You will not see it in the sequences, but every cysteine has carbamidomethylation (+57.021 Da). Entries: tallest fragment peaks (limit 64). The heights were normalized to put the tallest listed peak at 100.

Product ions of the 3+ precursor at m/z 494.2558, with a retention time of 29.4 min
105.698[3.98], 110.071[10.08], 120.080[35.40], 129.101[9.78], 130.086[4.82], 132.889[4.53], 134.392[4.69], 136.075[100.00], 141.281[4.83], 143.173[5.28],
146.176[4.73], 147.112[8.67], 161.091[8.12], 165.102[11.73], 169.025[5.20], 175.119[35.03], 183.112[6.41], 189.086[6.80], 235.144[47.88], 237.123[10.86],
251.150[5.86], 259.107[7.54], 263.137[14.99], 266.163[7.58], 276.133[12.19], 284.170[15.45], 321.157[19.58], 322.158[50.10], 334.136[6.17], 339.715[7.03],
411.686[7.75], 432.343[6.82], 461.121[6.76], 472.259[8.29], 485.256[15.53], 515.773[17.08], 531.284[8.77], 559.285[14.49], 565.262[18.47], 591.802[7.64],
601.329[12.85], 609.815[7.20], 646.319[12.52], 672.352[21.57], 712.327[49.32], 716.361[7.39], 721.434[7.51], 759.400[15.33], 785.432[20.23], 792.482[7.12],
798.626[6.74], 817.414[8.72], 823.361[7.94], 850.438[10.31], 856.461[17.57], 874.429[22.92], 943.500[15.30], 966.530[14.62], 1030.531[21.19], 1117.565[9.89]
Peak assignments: y1 147.112, y2 284.170, y5 672.352, y6 785.432, y7 856.461, y8 943.500, y8^2 472.259, y9 1030.531, y9^2 515.773, y10 1117.565, y10^2 559.285, y11^2 609.815, b2 263.137, y1-18 129.101, y1-17 130.086, y6-64 721.434, y9-64 966.530, a2 235.144, internal TS-28 161.091, internal TS 189.086, internal IH 251.150, immonium H 110.071, immonium Y 136.075
Peptide matches:
* VYTSSSAIM(+15.99)QIHK [99%]
Mods: oxidation on M9
Calculated mass: 1479.7392 Da
Precursor mass error: +4.3 ppm
Matched intensity: 46%
Protein match: Transmembrane protein (TGME49_308970, A0A125YT37)
Location: 273-285
Observed mass: 1479.746 Da
Residues the ladder does not order: V1-Y2, M9-I11

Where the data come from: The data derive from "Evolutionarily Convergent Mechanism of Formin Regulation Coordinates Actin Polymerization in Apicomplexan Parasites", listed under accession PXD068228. The origin of the sample is Toxoplasma gondii ME49. Recorded for this sample: strain: ME49; extract: in-gel tryptic digest. The enzyme used for digestion was trypsin. Measured on Orbitrap Eclipse.